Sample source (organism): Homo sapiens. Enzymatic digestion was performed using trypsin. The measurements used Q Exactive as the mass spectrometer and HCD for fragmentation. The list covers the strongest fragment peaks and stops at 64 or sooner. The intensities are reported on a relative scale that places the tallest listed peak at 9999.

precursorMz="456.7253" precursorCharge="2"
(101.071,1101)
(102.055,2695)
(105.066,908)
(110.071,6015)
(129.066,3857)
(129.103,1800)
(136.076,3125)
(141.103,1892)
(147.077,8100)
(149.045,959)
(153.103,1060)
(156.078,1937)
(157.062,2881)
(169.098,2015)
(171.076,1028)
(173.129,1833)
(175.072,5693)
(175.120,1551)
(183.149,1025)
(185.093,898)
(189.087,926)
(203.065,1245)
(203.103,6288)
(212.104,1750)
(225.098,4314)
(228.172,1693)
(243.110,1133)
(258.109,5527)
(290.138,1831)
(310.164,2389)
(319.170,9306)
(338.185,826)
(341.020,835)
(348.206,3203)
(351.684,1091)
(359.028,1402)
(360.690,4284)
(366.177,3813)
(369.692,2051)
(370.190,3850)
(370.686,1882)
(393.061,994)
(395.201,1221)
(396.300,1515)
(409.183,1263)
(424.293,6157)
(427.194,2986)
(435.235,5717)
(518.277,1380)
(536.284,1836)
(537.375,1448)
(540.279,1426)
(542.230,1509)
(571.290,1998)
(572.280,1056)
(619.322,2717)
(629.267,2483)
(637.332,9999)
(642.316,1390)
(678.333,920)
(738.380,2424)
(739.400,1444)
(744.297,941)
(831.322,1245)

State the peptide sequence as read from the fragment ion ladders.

The neutral mass calculated from the precursor m/z 456.7253 and charge 2+ is 911.436 Da.

The y ions, taken from the C-terminus, build up from water plus a proton (19.018):
y2 203.103: +184.085 = a gap, perhaps P + S
y3 290.138: +87.035 = S
y4 427.194: +137.056 = H
y5 540.279: +113.085 = L/I
y6 637.332: +97.053 = P
y7 738.380: +101.048 = T
Subtract the last y ion from the whole peptide (MH+): 174.06 = a gap consistent with S + S

Together the steps give [gap 174.06]TPLHS[gap 184.085], with each open stretch written as its mass. Leu and Ile weigh the same, so both are written L.

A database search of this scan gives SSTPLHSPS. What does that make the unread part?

174.06 Da is SS, whose residues add up to 174.064.
184.085 Da is PS, whose residues add up to 184.085.
The peptide's calculated mass is 911.435 Da.

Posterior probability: 99%
Labelled peaks:
203.10 y2 +PS
290.14 y3 +S
427.19 y4 +H
540.28 y5 +L
637.33 y6 +P
319.17 y6++
738.38 y7 +T
369.69 y7++
175.07 b2 +SS
185.09 y2-H2O
409.18 y4-H2O
619.32 y6-H2O
310.16 y6-H2O++
360.69 y7-H2O++
157.06 b2-H2O
258.11 b3-H2O
395.20 b8-H2O++
147.08 a2
171.08 int ST-H2O
189.09 int ST
225.10 int HS
338.19 int LHS
348.21 int PLH
435.24 int PLHS
110.07 imm(H)